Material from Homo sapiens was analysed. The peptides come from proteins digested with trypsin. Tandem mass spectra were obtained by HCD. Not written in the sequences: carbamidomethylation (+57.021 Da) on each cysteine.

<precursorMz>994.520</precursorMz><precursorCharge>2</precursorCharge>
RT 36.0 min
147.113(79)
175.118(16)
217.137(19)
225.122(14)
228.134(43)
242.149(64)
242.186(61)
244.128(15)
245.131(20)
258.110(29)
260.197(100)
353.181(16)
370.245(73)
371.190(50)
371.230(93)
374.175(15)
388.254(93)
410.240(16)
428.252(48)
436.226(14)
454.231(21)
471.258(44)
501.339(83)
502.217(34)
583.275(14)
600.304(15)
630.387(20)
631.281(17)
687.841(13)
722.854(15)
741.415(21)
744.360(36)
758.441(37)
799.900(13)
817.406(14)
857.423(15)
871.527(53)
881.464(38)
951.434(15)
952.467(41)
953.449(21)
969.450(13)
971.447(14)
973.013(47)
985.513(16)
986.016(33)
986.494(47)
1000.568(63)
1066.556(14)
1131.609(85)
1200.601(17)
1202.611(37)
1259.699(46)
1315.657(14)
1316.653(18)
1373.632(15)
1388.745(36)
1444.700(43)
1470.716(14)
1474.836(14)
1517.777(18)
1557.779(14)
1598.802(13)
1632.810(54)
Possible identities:
1) (carb)-ALKDEEKMELQEIQLK 0.99
Calculated mass: 1987.0296 Da | Bond coverage: 14 of 15
Fragment annotation: 147.113 -> y1, 228.134 -> b2, 242.149 -> int. LQ, 242.186 -> y2-H2O, 244.128 -> int. KD, 258.110 -> int. QE, 260.197 -> y2, 353.181 -> int. ELQ-H2O, 370.245 -> y3-H2O, 371.190 -> int. ELQ, 371.230 -> y3-NH3, 374.175 -> int. MEL, 388.254 -> y3, 454.231 -> b4-NH3, 471.258 -> b4, 501.339 -> y4, 502.217 -> int. KDEE, 583.275 -> b5-NH3, 600.304 -> b5, 630.387 -> y5, 741.415 -> y6-NH3, 744.360 -> b12^2+, 758.441 -> y6, 857.423 -> b7, 871.527 -> y7, 971.447 -> b8-NH3, 985.513 -> parent-H2O^2+, 986.016 -> parent-NH3^2+, 1000.568 -> y8, 1131.609 -> y9, 1259.699 -> y10, 1388.745 -> y11, 1517.777 -> y12, 1632.810 -> y13